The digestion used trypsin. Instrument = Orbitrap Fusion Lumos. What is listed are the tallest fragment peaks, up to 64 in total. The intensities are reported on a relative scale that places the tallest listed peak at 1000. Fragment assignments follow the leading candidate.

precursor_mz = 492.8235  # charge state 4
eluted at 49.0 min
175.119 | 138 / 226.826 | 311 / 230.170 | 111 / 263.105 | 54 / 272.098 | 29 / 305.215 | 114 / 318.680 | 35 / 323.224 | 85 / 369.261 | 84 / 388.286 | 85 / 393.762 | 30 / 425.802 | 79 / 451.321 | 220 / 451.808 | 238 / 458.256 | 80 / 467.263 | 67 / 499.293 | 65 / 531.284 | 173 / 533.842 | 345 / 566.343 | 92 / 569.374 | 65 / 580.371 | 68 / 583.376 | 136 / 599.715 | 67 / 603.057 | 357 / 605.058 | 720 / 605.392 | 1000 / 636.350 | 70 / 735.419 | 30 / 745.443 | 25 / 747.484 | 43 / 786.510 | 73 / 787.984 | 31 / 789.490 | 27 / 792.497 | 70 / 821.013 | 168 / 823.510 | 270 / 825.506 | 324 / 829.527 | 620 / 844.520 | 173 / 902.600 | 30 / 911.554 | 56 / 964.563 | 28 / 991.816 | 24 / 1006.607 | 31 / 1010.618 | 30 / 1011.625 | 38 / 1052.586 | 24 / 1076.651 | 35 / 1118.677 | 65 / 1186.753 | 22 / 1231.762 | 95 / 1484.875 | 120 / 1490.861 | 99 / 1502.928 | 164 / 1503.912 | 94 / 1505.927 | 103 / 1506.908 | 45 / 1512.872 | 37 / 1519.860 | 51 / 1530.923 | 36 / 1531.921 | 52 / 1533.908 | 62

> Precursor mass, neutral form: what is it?
Neutral mass = 4 × (m/z − 1.00728) = 1967.265 Da.

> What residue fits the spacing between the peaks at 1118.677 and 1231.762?
For a gap of 113.085, the match is leucine or isoleucine (L/I), with residue mass 113.084.

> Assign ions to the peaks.
y1: 175.119
y5: 902.600
y5++: 451.808
y7: 1118.677
y8: 1231.762
b1++: 369.261
b2++: 425.802
b4++: 533.842
b5++: 583.376
y4-NH3: 786.510
y4-NH3++: 393.762
intact tag: 305.215

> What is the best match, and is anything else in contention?
[TMTpro]-K[TMTpro]ISEVPVK[TMTpro]R (95%)

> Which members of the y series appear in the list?
y1, y5, y7 and y8.

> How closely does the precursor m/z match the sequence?
m/z calculated: 492.8251. Resulting error: -3.3 ppm.

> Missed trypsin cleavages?
The number of missed sites is 2: after K1 and K8.

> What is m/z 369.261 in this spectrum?
At m/z 369.261: b1++, corresponding to the first residue (K), charge 2+.